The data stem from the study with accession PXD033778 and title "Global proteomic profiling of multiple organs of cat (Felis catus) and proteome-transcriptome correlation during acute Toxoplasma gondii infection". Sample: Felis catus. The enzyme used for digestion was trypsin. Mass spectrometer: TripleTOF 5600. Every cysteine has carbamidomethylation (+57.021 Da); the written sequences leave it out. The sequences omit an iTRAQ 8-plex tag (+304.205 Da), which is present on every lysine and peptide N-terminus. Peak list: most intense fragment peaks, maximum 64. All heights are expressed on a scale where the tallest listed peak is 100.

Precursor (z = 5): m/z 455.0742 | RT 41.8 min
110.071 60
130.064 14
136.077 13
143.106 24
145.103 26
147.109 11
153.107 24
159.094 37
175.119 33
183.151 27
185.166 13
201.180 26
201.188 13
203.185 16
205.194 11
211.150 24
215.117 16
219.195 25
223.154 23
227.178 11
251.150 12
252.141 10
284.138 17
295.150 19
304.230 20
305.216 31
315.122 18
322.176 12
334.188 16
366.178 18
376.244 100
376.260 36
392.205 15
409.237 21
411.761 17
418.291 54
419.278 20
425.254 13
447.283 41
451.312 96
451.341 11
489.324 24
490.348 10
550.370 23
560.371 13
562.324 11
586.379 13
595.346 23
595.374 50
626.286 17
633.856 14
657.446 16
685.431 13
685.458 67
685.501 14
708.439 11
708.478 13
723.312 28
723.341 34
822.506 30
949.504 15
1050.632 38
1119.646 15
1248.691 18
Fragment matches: 451.312 y1, 418.291 b1, 586.379 b3, 685.458 b4, 822.506 b5, 411.761 b5^2+, 1050.632 b7, 633.856 b9^2+, 1119.646 b8-H2O, 1248.691 b9-H2O, 334.188 internal PVH, 366.178 internal HID, 110.071 imm H
Peptide matches:
  IAPVHIDSEAISALVK (0.90)
Elemental formula: C89[13C]14H175N25[15N]2O29; Calculated monoisotopic mass: 2270.3459 Da; Error: -5.0 ppm; Cleavages seen: 7 of 15; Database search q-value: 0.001; Protein: PDS5 cohesin associated factor A (PDS5A, A0ABI7Y9Q0); Organism: Felis catus; Order taken from the database: A2-P3, I6-D7, S8-E9, A10-V15